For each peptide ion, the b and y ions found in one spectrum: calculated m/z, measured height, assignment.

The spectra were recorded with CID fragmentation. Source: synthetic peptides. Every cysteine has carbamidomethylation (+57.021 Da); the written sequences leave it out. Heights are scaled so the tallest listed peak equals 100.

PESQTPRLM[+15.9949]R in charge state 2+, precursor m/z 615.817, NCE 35
175.119 1 y1
227.103 4 b2
314.135 2 b3
322.154 1 y2
395.224 1 y6²⁺
398.701 1 b7²⁺
435.238 2 y3
442.193 2 b4
455.243 1 b8²⁺
459.253 2 y7²⁺
502.769 100 y8²⁺
528.761 2 b9²⁺
543.241 4 b5
567.290 6 y9²⁺
591.340 2 y4
640.294 1 b6
688.392 5 y5
789.440 1 y6
796.395 4 b7
909.479 2 b8
917.499 1 y7
1004.531 1 y8
1056.514 8 b9
1133.573 1 y9

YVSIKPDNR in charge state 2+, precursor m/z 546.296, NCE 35
175.119 3 y1
251.124 1 y4²⁺
263.139 13 b2
289.162 96 y2
296.179 1 b5²⁺
315.172 6 y5²⁺
350.171 10 b3
371.714 1 y6²⁺
404.189 1 y3
415.230 45 y7²⁺
459.240 1 b8²⁺
463.255 4 b4
464.764 7 y8²⁺
501.242 59 y4
591.350 4 b5
629.337 35 y5
688.403 1 b6
742.421 9 y6
803.430 100 b7
829.453 38 y7
917.473 1 b8
928.521 1 y8

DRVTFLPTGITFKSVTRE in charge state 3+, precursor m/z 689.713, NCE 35
203.108 1 y3²⁺
252.642 1 y4²⁺
272.135 4 b2
296.158 1 y5²⁺
304.162 3 y2
310.164 1 b5²⁺
360.206 5 y6²⁺
366.706 1 b6²⁺
371.204 2 b3
405.209 9 y3
415.232 2 b7²⁺
433.740 6 y7²⁺
465.756 2 b8²⁺
472.251 4 b4
484.264 18 y8²⁺
494.267 5 b9²⁺
504.278 16 y4
550.809 7 b10²⁺
569.317 13 y10²⁺
591.310 100 y5
601.332 23 b11²⁺
619.320 15 b5
668.367 45 y12²⁺
674.867 16 b12²⁺
719.405 47 y6
724.909 7 y13²⁺
732.404 71 b6
738.914 2 b13²⁺
782.430 8 b14²⁺
798.443 4 y14²⁺
829.457 4 b7
831.964 3 b15²⁺
866.473 37 y7
882.488 2 b16²⁺
898.501 8 y16²⁺
930.504 11 b8
960.539 9 b17²⁺
967.521 39 y8
976.552 1 y17²⁺
987.526 31 b9
1080.605 3 y9
1100.610 21 b10
1137.626 5 y10
1201.658 11 b11
1238.674 4 y11
1335.727 4 y12
1348.726 11 b12

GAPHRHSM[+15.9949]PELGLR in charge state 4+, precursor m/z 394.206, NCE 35
129.066 2 b2
144.605 1 y2²⁺
173.116 3 y3²⁺
175.119 2 y1
182.092 1 b4²⁺
219.451 1 b6³⁺
226.119 1 b3
229.658 3 y4²⁺
248.461 1 b7³⁺
260.143 1 b5²⁺
288.203 4 y2
294.179 1 y5²⁺
297.473 2 b8³⁺
328.672 1 b6²⁺
329.824 1 b9³⁺
342.706 2 y6²⁺
345.224 37 y3
352.515 1 y9³⁺
372.188 4 b7²⁺
372.838 100 b10³⁺
404.549 3 y10³⁺
410.533 17 b11³⁺
416.223 1 y7²⁺
429.540 5 b12³⁺
445.706 12 b8²⁺
450.235 1 y11³⁺
458.309 34 y4
482.586 6 y12³⁺
506.265 1 y13³⁺
519.279 1 b5
528.269 2 y9²⁺
558.754 48 b10²⁺
587.351 1 y5
606.319 2 y10²⁺
615.296 5 b11²⁺
643.807 1 b12²⁺
656.338 1 b6
684.404 1 y6
700.349 1 b13²⁺
723.375 1 y12²⁺
890.405 1 b8

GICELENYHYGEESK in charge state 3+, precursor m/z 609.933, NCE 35
171.113 1 b2
234.145 2 y2
275.129 1 y5²⁺
331.143 5 b3
356.661 1 y6²⁺
363.187 1 y3
425.190 1 y7²⁺
460.186 2 b4
492.230 1 y4
506.722 2 y8²⁺
549.251 1 y5
558.743 1 b9²⁺
563.744 5 y9²⁺
573.270 6 b5
628.265 13 y10²⁺
640.274 1 b10²⁺
684.807 16 y11²⁺
702.313 2 b6
712.315 2 y6
733.306 1 b12²⁺
749.328 30 y12²⁺
797.828 2 b13²⁺
816.356 1 b7
829.344 100 y13²⁺
841.344 1 b14²⁺
849.374 1 y7
885.886 1 y14²⁺
979.419 1 b8
1012.437 1 y8
1116.478 1 b9
1126.480 1 y9
1279.541 1 b10
1368.607 1 y11

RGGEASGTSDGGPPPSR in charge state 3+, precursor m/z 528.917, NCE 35
175.119 3 y1
180.106 1 y3²⁺
214.130 1 b2
228.632 6 y4²⁺
262.151 1 y2
271.151 1 b3
277.158 100 y5²⁺
279.635 1 b6²⁺
305.669 14 y6²⁺
308.146 1 b7²⁺
334.180 11 y7²⁺
359.204 23 y3
391.693 7 y8²⁺
400.194 1 b4
402.186 4 b9²⁺
435.209 9 y9²⁺
456.257 35 y4
459.699 18 b10²⁺
471.231 5 b5
485.733 3 y10²⁺
488.210 20 b11²⁺
514.244 3 y11²⁺
553.309 100 y5
558.263 6 b6
565.247 9 b13²⁺
610.331 18 y6
613.773 5 b14²⁺
615.284 4 b7
657.800 1 y14²⁺
662.300 1 b15²⁺
667.352 21 y7
686.310 1 y15²⁺
705.816 9 b16²⁺
714.821 1 y16²⁺
716.332 10 b8
782.379 8 y8
803.364 5 b9
869.411 3 y9
918.391 7 b10
970.459 1 y10
975.413 8 b11
1027.480 1 y11
1032.434 27 b12
1114.512 1 y12
1129.487 1 b13